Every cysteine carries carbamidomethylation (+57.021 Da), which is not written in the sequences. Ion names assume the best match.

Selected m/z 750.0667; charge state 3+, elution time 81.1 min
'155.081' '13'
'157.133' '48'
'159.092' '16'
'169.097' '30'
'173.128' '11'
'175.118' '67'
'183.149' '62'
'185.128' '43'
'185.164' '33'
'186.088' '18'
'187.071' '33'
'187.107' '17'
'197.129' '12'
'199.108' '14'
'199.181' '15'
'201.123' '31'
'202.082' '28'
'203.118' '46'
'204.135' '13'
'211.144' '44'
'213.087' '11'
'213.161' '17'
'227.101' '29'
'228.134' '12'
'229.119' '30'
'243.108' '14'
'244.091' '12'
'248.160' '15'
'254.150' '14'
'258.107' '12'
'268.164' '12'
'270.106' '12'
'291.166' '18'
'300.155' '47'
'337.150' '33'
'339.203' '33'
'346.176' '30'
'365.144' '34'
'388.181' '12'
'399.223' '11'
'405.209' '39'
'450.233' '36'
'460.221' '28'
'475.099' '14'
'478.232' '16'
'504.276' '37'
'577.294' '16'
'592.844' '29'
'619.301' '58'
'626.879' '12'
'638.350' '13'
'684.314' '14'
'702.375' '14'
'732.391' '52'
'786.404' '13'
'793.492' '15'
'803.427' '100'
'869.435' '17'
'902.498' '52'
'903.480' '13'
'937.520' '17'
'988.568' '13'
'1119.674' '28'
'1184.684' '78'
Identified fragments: 187.107 y2-NH3, 202.082 b3, 204.135 y2, 291.166 y3, 300.155 int(AID), 337.150 a4, 365.144 b4, 388.181 y4-NH3, 399.223 int(VAID), 405.209 y4, 450.233 a5, 460.221 b5-H2O, 478.232 b5, 504.276 y5, 577.294 b6, 619.301 y6, 732.391 y7, 786.404 b8-H2O, 803.427 y8, 902.498 y9
Proposed peptide: SGGYIVINQTEALVAIDVNSGK, 99%
Monoisotopic mass: 2247.1747 Da | Precursor error: +1.6 ppm | Matched intensity: 38% | Cleavages seen: 12 of 21 | Precursor neutral mass: 2247.178 Da

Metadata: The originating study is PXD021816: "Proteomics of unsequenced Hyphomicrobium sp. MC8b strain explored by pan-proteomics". Organism: Hyphomicrobium sp. MC8b. Protease used: trypsin. The instrument was Q Exactive HF.